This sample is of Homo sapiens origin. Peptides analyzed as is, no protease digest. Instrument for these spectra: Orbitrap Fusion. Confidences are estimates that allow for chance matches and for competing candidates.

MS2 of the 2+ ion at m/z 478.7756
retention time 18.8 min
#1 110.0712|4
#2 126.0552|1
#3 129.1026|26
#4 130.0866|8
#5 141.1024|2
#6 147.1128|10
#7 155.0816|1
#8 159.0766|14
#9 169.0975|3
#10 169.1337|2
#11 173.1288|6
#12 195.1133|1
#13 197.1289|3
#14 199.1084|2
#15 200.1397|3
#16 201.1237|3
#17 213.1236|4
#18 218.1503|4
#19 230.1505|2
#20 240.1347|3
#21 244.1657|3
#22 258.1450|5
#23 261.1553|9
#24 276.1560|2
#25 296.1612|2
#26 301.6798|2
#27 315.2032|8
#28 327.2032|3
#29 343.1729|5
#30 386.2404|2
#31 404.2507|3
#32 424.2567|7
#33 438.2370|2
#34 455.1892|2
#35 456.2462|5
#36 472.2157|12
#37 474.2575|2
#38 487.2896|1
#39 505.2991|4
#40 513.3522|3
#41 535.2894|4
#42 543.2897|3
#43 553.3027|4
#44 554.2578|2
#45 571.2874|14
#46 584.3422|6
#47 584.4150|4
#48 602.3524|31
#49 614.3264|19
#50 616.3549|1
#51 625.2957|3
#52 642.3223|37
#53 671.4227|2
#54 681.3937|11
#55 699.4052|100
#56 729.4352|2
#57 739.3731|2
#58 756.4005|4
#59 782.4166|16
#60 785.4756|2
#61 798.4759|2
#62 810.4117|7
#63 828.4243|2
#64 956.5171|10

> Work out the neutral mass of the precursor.
955.537 Da [(m/z − 1.00728) × 2].

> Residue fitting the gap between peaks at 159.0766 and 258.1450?
Gap: 99.0684 | Match: valine (V) | Residue mass: 99.0684

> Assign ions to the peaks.
147.11 -> y1+ +K, 276.16 -> y2+ +E, 404.25 -> y3+ +K, 505.30 -> y4+ +T, 602.35 -> y5+ +P, 301.68 -> y5++, 699.41 -> y6+ +P, 798.48 -> y7+ +V, 159.08 -> b2+ +SA, 258.15 -> b3+ +V, 553.30 -> b6+ +PPT, 681.39 -> b7+ +K, 129.10 -> y1-H2O+, 130.09 -> y1-NH3+, 386.24 -> y3-H2O+, 487.29 -> y4-H2O+, 584.34 -> y5-H2O+, 240.13 -> b3-H2O+, 535.29 -> b6-H2O+, 230.15 -> a3+, 169.13 -> internal-VP-CO, 195.11 -> internal-PP, 197.13 -> internal-VP, 199.11 -> internal-PT, 296.16 -> internal-PPT, 327.20 -> internal-PTK, 424.26 -> internal-PPTK, 456.25 -> internal-PTKE

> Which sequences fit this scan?
SAVPPTKEK, confident

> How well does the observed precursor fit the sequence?
m/z (calc) = 478.7742; error = +2.9 ppm.

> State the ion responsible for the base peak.
m/z: 699.4052 | Ion: y6+ | Description: the last 6 residues (PPTKEK), charge 1+

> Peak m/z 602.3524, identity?
The m/z 602.3524 peak is y5+, meaning the last 5 residues (PTKEK), charge 1+.

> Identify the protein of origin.
Ankyrin repeat and KH domain-containing protein 1 (ANKHD1, Q8IWZ3), residues 2022 to 2030.